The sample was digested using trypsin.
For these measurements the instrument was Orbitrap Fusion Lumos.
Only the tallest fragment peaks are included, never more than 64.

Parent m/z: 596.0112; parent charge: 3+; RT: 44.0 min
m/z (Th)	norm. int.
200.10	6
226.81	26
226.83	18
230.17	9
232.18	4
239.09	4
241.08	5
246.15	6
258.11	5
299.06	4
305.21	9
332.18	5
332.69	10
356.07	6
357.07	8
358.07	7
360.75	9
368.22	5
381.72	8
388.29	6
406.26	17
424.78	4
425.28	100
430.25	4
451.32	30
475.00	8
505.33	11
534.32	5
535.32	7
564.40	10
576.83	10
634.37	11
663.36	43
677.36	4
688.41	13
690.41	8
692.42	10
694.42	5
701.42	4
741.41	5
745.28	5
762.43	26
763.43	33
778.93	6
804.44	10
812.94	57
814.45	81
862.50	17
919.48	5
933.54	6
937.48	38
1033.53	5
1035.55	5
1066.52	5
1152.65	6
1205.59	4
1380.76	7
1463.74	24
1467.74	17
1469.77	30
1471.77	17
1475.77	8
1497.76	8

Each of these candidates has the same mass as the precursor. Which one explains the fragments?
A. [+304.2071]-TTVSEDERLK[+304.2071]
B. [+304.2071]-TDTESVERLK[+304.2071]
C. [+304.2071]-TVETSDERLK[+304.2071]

Option C: [+304.2071]-TVETSDERLK[+304.2071]. How many b and y ions does each candidate match? 8 for A, 8 for B and 12 for C.

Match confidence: secure, 99%
Annotation:
| m/z | ion |
|---|---|
| 305.21 | tag ion |
| 360.75 | y3++ |
| 406.26 | b1+ |
| 425.28 | y4++ |
| 451.32 | y1+ |
| 505.33 | b2+ |
| 564.40 | y2+ |
| 576.83 | y7++ |
| 634.37 | b3+ |
| 804.44 | b5-H2O+ |
| 937.48 | b6+ |
| 1066.52 | b7+ |
| 1152.65 | y7+ |
| 1205.59 | b8-NH3+ |
| 1380.76 | y9+ |